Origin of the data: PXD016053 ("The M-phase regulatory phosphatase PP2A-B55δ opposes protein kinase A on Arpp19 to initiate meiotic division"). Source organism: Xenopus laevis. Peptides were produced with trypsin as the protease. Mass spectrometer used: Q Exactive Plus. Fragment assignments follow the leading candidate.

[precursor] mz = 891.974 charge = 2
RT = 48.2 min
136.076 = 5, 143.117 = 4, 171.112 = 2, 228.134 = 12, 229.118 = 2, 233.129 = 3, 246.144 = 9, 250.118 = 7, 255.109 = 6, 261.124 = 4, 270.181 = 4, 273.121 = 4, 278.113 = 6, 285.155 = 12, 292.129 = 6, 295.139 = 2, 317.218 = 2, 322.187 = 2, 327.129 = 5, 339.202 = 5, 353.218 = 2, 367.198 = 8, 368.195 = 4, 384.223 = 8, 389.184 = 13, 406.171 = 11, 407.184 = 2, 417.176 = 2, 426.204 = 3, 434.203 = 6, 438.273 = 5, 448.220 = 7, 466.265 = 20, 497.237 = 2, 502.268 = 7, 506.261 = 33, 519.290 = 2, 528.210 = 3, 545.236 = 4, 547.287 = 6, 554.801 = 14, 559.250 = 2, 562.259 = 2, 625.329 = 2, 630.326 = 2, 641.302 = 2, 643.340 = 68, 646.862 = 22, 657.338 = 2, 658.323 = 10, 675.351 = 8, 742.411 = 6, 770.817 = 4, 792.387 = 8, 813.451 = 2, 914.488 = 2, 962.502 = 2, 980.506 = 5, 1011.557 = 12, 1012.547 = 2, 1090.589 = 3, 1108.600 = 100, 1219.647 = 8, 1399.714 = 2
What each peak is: 136.076 immonium Y, 143.117 internal-GI-CO, 171.112 internal-GI, 228.134 internal-IN, 250.118 internal-NY-CO, 270.181 b3, 278.113 internal-NY, 285.155 internal-GIN, 292.129 internal-YQ, 317.218 y3, 327.129 internal-PGGD, 367.198 b4-NH3, 384.223 b4, 389.184 internal-YQP, 406.171 internal-NYQ, 448.220 internal-GINY, 466.265 internal-PPTAV, 497.237 internal-PGGDVA, 519.290 a5, 547.287 b5, 554.801 y12 2+, 625.329 y7-H2O, 643.340 y7, 657.338 b6-H2O, 658.323 b6-NH3, 675.351 b6, 742.411 y8, 813.451 y9, 914.488 y10, 1011.557 y11, 1090.589 y12-H2O, 1108.600 y12, 1219.647 b12-H2O, 1399.714 y14
Peptide matches:
#1 VGINYQPPTAVPGGDVAK [0.99]
Mods: none; Calculated monoisotopic mass: 1781.9312 Da; Share of listed intensity explained: 70%; Backbone bonds with an ion: 10 of 17; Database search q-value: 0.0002; Observed mass: 1781.933 Da; Residues the ladder does not order: V1-I3, P12-D15, V16-K18